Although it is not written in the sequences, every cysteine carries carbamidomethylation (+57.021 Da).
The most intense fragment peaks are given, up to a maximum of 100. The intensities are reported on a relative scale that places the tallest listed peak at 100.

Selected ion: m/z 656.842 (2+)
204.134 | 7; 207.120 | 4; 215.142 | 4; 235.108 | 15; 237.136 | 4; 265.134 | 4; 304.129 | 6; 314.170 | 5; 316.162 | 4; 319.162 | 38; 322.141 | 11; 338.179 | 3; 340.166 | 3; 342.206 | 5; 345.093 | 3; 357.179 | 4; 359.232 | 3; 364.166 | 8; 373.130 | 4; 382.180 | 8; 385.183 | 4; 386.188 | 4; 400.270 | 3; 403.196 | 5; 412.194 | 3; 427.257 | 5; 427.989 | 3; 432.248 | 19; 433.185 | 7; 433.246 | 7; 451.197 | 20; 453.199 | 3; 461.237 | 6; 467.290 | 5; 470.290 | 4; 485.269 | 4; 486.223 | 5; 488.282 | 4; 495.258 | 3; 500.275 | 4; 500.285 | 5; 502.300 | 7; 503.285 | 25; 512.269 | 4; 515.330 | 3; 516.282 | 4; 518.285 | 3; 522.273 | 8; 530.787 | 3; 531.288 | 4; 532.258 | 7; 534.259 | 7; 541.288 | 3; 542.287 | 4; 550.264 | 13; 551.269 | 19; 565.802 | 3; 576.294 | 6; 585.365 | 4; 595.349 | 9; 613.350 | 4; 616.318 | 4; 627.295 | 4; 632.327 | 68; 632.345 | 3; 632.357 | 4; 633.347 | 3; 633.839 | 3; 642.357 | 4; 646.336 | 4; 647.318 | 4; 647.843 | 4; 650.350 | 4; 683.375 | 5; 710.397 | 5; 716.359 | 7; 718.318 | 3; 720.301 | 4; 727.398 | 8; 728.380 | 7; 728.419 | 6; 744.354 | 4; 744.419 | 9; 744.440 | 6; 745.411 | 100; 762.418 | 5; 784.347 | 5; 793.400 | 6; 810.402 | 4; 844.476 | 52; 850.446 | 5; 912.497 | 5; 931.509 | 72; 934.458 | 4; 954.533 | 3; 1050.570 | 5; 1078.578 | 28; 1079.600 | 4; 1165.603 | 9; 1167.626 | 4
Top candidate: FSFSVLEALN[Deamidated]GK
P(correct): 99%
Molecular formula: C61H93N13O19
Theoretical neutral mass: 1311.6711 Da
Bond coverage: 10 of 11
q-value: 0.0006
Observed mass: 1311.669 Da
Order taken from the database: G11-K12
Peak assignments:
  204.134 y2
  235.108 b2
  304.129 int. SFS-18
  314.170 int. LEA
  319.162 y3
  322.141 int. SFS
  357.179 int. ALN[Deamidated]G
  364.166 b3-18
  382.180 b3
  427.257 int. LEAL
  432.248 y4
  451.197 b4-18
  503.285 y5
  530.787 y10-18(2+)
  531.288 y10-18(2+) iso1
  550.264 b5-18
  632.327 y6
  647.843 parent-18(2+)
  727.398 y7-18
  728.380 y7-17
  745.411 y7
  810.402 b7
  844.476 y8
  931.509 y9
  1078.578 y10
  1165.603 y11

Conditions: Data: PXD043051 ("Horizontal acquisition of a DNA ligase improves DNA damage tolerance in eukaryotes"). Material from Adineta vaga was analysed. Recorded for this sample: material: whole animal soluble protein extract. Proteins were cut into peptides with trypsin. Instrument of acquisition: timsTOF Pro.